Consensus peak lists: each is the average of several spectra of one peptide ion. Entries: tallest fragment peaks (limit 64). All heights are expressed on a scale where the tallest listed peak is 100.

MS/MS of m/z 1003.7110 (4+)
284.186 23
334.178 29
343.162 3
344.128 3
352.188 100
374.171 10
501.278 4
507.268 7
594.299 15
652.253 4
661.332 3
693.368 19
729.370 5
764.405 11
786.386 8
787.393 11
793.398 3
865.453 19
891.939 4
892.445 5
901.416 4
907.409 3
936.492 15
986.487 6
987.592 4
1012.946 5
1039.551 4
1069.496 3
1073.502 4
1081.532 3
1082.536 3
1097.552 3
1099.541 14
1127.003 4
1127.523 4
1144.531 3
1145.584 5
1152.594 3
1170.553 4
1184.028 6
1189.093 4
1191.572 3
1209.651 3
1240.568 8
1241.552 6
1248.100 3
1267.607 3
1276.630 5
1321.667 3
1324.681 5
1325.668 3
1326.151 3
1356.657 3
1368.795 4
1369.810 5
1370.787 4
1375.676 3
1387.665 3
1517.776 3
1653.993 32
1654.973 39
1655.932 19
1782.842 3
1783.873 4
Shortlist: {"LDDTSSEFNTQRVEC(+57.02)LELDN(+0.98)LMETAYATAVSANFR": "good, 90%"}
Formula: C169H263N45O64S2
Theoretical neutral mass: 4010.8150 Da
Backbone bonds with an ion: 10 of 34
From protein: Succinate dehydrogenase flavoprotein subunit (sdhA, P0AC41)
Species: Escherichia coli
Residues the ladder does not order: L1-Q11, R12-E17, N20-Y26, A32-R35
Explained peaks: 374.17 = int(LME); 507.27 = y4; 594.30 = y5; 693.37 = y6; 764.41 = y7; 865.45 = y8; 936.49 = y9; 1012.95 = b17(2+); 1069.50 = b18(2+); 1082.54 = y10-17; 1127.00 = b19(2+); 1127.52 = b19(2+) M+1; 1387.67 = y24(2+)

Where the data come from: Sample from Escherichia coli. Frag. method: HCD.